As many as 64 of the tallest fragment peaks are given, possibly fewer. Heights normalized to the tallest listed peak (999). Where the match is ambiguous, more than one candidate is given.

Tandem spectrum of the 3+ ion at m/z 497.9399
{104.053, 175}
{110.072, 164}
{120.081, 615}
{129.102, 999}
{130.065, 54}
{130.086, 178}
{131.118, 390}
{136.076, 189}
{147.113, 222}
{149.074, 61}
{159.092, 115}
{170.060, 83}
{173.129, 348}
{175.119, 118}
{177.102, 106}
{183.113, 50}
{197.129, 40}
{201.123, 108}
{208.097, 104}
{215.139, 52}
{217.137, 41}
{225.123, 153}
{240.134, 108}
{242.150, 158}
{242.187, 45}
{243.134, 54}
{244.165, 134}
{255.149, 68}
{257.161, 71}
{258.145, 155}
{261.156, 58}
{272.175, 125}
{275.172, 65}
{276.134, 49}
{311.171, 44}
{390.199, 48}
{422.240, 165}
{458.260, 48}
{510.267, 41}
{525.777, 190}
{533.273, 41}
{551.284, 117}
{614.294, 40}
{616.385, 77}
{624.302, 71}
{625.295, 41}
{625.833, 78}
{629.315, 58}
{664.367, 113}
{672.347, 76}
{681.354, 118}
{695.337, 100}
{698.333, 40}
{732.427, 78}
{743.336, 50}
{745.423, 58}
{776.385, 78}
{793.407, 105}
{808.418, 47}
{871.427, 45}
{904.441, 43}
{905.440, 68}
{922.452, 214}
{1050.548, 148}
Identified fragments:
ion	m/z
y1+ +K	147.113
y2+ +Q	275.172
y3+ +F	422.240
y4+ +E	551.284
y5+ +L	664.367
y6+ +E	793.407
y7+ +E	922.452
y8+ +K	1050.548
y8++	525.777
y10++ +TV	625.833
b2+ +LQ	242.150
y1-H2O+	129.102
y1-NH3+	130.086
y2-H2O+	257.161
y2-NH3+	258.145
y4-H2O+	533.273
y6-NH3+	776.385
y7-H2O+	904.441
y11-NH3++	681.354
b2-NH3+	225.123
internal-TVKE	458.260
immonium F	120.081
Likeliest peptide: LQTVKEELEFQK
Chance of being right: 0.99
Mods: none; Formula: C67H110N16O22; Matched intensity: 52%; Cleavages seen: 9 of 11; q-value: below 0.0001; Taxon: Dicentrarchus labrax; Neutral mass: 1490.798 Da

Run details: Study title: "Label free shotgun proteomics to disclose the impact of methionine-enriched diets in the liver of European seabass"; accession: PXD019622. organism=Dicentrarchus labrax. Experimental condition: material: liver; time: 85 days of feeding. enzyme=trypsin. Instrument of acquisition: Q Exactive.